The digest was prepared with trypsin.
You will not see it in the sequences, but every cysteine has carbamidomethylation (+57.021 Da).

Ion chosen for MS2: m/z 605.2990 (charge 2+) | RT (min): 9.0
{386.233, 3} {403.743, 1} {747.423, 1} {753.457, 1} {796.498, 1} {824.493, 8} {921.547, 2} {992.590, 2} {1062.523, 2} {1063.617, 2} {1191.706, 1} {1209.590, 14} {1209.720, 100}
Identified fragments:
* 747.423 = y6+
* 1062.523 = y9+ +DEA
First choice: FDEATKEELK (0.60); else other (0.40)